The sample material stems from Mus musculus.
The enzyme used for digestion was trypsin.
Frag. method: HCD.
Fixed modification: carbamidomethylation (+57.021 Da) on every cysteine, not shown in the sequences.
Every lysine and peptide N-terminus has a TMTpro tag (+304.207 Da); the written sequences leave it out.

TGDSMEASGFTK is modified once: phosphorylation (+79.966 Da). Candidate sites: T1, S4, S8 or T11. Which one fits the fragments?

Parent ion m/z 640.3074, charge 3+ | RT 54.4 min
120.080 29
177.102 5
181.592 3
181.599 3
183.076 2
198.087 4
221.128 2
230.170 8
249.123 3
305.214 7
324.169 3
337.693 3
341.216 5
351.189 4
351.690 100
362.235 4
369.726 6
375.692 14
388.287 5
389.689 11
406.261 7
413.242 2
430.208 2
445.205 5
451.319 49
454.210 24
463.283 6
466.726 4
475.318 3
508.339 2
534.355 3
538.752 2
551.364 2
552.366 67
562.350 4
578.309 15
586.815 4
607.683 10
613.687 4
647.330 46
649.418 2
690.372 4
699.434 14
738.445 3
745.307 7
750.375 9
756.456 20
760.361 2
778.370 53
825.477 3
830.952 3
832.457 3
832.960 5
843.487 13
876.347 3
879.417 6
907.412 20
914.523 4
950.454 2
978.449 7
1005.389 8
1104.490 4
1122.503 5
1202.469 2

The peptide is TGDS(+79.97)MEASGFTK, with the modification on S4. The ion evidence from b1 at 406.261, b2 at 463.283 and b3 at 578.309 matches a modified S4 and not a modification on T1. Modification at S4 explains b4 at 745.307, y5 at 843.487 and b6 at 1005.389; modification at S8 does not. Ion evidence (y2 at 552.366, y3 at 699.434 and y4 at 756.456) fits S4, not T11.

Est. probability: 99%
Peak labels: 120.080: immonium F, 221.128: internal FT-CO, 249.123: internal FT, 305.214: cleaved tag, 341.216: y3-H2O 2+, 369.726: y4-H2O 2+, 406.261: b1, 413.242: y5-H2O 2+, 451.319: y1, 463.283: b2, 534.355: y2-H2O, 552.366: y2, 578.309: b3, 647.330: b4-H3PO4, 699.434: y3, 738.445: y4-H2O, 745.307: b4, 756.456: y4, 778.370: b5-H3PO4, 825.477: y5-H2O, 843.487: y5, 876.347: b5, 907.412: b6-H3PO4, 914.523: y6, 978.449: b7-H3PO4, 1005.389: b6, 1122.503: b9-H3PO4, 1202.469: b9-H2O